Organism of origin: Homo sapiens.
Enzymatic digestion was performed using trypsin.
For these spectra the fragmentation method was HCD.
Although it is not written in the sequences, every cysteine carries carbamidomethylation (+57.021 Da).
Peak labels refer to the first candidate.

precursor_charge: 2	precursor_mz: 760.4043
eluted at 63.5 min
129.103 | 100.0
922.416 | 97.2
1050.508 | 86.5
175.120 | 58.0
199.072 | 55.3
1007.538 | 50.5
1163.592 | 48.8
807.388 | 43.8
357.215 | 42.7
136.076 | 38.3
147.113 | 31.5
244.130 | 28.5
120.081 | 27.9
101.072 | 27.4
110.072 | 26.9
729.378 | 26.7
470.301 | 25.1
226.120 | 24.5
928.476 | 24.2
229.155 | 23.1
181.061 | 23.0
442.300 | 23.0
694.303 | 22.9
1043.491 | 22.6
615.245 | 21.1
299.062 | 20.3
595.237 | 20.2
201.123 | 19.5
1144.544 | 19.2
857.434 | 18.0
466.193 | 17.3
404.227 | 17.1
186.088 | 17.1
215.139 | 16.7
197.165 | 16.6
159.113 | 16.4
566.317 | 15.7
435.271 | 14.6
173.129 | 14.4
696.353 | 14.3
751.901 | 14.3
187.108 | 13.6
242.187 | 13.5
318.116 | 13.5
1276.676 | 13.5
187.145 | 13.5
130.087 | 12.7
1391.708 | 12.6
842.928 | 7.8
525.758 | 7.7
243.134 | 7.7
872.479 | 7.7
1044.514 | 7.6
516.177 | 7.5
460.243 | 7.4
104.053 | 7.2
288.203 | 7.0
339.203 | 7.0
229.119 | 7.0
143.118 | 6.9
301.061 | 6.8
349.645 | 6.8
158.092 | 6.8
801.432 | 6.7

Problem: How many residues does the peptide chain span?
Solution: The peptide is 12 residues long.

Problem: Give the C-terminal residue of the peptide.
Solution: R, arginine.

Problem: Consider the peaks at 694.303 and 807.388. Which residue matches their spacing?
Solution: gap=113.085; residue=leucine or isoleucine (L/I); residue mass=113.084

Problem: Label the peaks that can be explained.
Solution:
| m/z | ion |
|---|---|
| 175.120 | y(1) +R |
| 466.193 | y(3) +MC |
| 595.237 | y(4) +E |
| 694.303 | y(5) +V |
| 807.388 | y(6) +L |
| 922.416 | y(7) +D |
| 1050.508 | y(8) +K |
| 525.758 | y(8)^2 |
| 1163.592 | y(9) +L |
| 1276.676 | y(10) +I |
| 1391.708 | y(11) +D |
| 696.353 | y(11)^2 |
| 244.130 | b(2) +KD |
| 357.215 | b(3) +I |
| 470.301 | b(4) +L |
| 158.092 | y(1)-NH3 |
| 226.120 | b(2)-H2O |
| 339.203 | b(3)-H2O |
| 751.901 | prec-NH3^2 |
| 201.123 | internal DI-CO |
| 229.119 | internal DI |
| 242.187 | internal LK |
| 104.053 | imm M |

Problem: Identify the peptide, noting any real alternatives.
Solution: KDILKDLVEMCR
Reliability: firm, 99%

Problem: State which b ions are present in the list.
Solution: b2, b3 and b4.

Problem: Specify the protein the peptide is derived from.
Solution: Vacuolar protein sorting-associated protein 35 (VPS35, Q96QK1), residues 127 to 138.